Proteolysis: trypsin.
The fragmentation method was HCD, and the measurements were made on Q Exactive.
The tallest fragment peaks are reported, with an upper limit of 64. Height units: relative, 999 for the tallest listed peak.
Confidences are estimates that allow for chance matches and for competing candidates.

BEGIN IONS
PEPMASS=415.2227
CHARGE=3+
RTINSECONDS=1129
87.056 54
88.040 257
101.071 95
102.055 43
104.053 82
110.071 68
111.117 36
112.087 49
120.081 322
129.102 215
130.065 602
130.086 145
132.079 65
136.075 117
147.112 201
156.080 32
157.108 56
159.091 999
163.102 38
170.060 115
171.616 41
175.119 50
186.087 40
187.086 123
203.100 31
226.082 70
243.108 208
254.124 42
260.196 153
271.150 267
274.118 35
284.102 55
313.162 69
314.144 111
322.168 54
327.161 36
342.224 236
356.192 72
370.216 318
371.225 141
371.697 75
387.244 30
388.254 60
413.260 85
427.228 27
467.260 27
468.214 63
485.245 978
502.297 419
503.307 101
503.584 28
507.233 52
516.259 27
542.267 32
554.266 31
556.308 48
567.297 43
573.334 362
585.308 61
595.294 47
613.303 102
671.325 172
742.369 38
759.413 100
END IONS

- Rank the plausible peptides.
  RNVDWANQLK, confident, 99%

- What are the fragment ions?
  {"147.11": "y1+ +K", "260.20": "y2+ +L", "388.25": "y3+ +Q", "502.30": "y4+ +N", "573.33": "y5+ +A", "759.41": "y6+ +W", "271.15": "b2+ +RN", "370.22": "b3+ +V", "485.25": "b4+ +D", "671.33": "b5+ +W", "129.10": "y1-H2O+", "130.09": "y1-NH3+", "371.23": "y3-NH3+", "556.31": "y5-NH3+", "371.70": "y6-NH3++", "254.12": "b2-NH3+", "468.21": "b4-NH3+", "327.16": "b5-H2O++", "342.22": "a3+", "186.09": "AN internal", "243.11": "NQ internal", "314.14": "ANQ internal", "356.19": "NQL internal", "427.23": "ANQL internal", "87.06": "imm N", "88.04": "imm D", "101.07": "imm Q", "112.09": "imm R-NH3", "159.09": "imm W"}

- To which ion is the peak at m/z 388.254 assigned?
  mz=388.254; ion=y3+; description=the last 3 residues (QLK), charge 1+

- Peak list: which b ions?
  b2, b3, b4 and b5.